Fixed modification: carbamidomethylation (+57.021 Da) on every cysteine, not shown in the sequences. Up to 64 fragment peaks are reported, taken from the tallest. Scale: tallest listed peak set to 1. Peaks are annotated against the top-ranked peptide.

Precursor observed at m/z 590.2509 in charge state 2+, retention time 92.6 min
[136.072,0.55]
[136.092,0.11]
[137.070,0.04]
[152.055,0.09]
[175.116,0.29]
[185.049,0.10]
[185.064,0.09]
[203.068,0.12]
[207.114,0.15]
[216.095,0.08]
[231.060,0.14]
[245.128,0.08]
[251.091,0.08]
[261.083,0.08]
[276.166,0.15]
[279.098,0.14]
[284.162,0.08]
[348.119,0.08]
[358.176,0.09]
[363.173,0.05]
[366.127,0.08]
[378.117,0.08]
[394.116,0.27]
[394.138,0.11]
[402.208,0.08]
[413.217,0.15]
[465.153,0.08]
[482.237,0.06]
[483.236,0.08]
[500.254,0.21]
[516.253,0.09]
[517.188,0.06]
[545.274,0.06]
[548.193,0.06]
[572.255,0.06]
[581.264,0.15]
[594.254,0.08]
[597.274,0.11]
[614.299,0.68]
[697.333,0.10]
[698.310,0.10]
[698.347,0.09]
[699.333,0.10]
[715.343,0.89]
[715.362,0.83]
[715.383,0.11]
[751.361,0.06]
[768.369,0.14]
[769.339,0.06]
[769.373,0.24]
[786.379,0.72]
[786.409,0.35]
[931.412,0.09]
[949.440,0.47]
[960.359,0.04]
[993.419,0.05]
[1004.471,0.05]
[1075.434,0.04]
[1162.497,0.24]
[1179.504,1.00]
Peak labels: imm Y (136.072) | y1 (175.116) | a2 (203.068) | internal TN (216.095) | b2 (231.060) | y2 (276.166) | internal DY (279.098) | y6²⁺ (358.176) | a3 (366.127) | y3 (413.217) | b4 (465.153) | y4 (500.254) | b5-H2O (548.193) | y5-NH3 (597.274) | y5 (614.299) | y6-H2O (697.333) | y6-NH3 (698.310) | y6 (715.343) | y7-H2O (768.369) | y7 (786.379) | y8 (949.440)
Putative IDs:
1) DDYATNSHTR [0.99]
Formula: C47H70N16O20
Monoisotopic mass: 1178.4952 Da
Precursor mass error: -6.8 ppm
Intensity explained: 49%
Cleavages seen: 8 of 9
Source protein: Cytotoxin associated protein A (cagA, Q14U69)
Protein positions: 1125-1134
Cleavage: one end was not made by the enzyme
Order not shown by the fragments: none

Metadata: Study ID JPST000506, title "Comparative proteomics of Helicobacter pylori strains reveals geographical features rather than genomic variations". Experimental condition: organism: Helicobacter pylori. Enzyme: trypsin.